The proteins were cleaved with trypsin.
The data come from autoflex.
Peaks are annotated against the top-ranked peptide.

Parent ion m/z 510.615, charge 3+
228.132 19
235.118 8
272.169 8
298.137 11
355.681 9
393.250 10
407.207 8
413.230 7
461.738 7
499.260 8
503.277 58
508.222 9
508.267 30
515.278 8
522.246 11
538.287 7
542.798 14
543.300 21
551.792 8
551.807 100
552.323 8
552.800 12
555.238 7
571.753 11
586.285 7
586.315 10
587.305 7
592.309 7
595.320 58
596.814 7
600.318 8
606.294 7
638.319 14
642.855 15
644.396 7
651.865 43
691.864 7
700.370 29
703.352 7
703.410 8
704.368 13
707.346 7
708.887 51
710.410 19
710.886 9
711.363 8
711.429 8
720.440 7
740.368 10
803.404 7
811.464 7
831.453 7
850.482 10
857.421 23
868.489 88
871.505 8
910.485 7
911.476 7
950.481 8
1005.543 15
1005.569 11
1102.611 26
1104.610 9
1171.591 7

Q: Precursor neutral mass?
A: Evaluating 3 × (m/z − 1.00728) gives 1528.823 Da.

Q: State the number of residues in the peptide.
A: Length: 14 residues.

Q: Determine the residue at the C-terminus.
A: Lysine, symbol K.

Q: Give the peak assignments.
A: {"228.132": "b2", "235.118": "int PH", "393.250": "y3", "503.277": "y9++", "508.267": "b5-NH3", "542.798": "y10-H2O++", "543.300": "y10-NH3++", "551.807": "y10++", "586.315": "y11-H2O++", "595.320": "y11++", "642.855": "y12-H2O++", "651.865": "y12++", "700.370": "y13-NH3++", "708.887": "y13++", "710.410": "y6", "803.404": "b8-NH3", "811.464": "y7", "850.482": "y8-H2O", "868.489": "y8", "950.481": "b9-NH3", "1005.543": "y9", "1102.611": "y10"}

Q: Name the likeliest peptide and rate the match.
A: LNLSPHGTFLGFVK
Conf.: 99%

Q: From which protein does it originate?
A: Tumor necrosis factor ligand superfamily member 13 (TNFSF13, O75888), residues 236 to 249 (shared; other genes: 1).